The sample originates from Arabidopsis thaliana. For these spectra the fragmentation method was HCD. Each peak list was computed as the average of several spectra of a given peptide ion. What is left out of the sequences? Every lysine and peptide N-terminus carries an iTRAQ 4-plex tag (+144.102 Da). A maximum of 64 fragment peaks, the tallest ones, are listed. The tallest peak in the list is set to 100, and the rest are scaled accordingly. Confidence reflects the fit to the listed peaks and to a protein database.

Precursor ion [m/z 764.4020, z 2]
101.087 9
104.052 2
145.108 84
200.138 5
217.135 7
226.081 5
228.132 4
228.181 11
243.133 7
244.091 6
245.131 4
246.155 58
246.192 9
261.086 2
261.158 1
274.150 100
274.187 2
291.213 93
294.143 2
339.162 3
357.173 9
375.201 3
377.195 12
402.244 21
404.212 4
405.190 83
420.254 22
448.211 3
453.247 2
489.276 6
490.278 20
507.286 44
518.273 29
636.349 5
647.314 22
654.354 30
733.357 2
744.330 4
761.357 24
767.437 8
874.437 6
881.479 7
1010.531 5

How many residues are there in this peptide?
10 residues long.

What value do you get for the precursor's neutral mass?
The value is 1526.789 Da, the product of (m/z − 1.00728) and 2.

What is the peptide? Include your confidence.
EMLENLFSEK
Certainty: very high
Runners-up: none found

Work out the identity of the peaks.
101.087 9 unassigned
104.052 2 imm(M)
145.108 84 cleaved tag
200.138 5 int(NL-CO)
217.135 7 int(ML-CO)
226.081 5 int(EN-H2O)
228.132 4 int(NL)
228.181 11 unassigned
243.133 7 int(LE)
244.091 6 int(EN)
245.131 4 int(ML)
246.155 58 a1
246.192 9 unassigned
261.086 2 unassigned
261.158 1 int(LF)
274.150 100 b1
274.187 2 y1-NH3
291.213 93 y1
294.143 2 unassigned
339.162 3 int(LEN-H2O)
357.173 9 int(LEN)
375.201 3 int(NLF)
377.195 12 a2
402.244 21 y2-H2O
404.212 4 unassigned
405.190 83 b2
420.254 22 y2
448.211 3 unassigned
453.247 2 unassigned
489.276 6 y3-H2O
490.278 20 a3
507.286 44 y3
518.273 29 b3
636.349 5 y4-H2O
647.314 22 b4
654.354 30 y4
733.357 2 a5
744.330 4 b5-NH3
761.357 24 b5
767.437 8 y5
874.437 6 b6
881.479 7 y6
1010.531 5 unassigned

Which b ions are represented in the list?
b1, b2, b3, b4, b5 and b6.